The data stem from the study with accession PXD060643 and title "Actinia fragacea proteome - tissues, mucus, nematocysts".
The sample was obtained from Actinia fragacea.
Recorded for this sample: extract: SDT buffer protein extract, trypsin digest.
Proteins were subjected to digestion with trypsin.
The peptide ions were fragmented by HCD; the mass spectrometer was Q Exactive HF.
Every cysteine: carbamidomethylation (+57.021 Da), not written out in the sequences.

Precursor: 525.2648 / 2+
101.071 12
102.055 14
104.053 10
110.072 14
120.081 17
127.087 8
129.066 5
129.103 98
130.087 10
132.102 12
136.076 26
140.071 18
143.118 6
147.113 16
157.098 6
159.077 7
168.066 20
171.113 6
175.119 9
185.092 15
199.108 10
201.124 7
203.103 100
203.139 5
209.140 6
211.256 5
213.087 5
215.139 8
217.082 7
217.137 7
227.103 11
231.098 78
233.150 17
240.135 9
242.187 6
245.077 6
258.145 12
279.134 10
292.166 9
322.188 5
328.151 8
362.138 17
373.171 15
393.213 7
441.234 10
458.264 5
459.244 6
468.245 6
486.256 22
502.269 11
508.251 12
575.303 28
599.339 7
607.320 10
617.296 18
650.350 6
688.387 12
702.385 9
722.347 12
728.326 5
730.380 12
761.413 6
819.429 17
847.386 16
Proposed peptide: TEMIKEDLA
Conf.: 98%
Monoisotopic mass: 1048.5111 Da
Bond coverage: 4 of 8
Cleavage: one end was not made by the enzyme
Annotated peaks:
203.139: y_2 +LA
575.303: y_5 +KED
688.387: y_6 +I
819.429: y_7 +M
231.098: b_2 +TE
362.138: b_3 +M
847.386: b_7
213.087: b_2-H2O
203.103: a_2
373.171: int KED
486.256: int IKED
502.269: int EMIK
102.055: E immonium
104.053: M immonium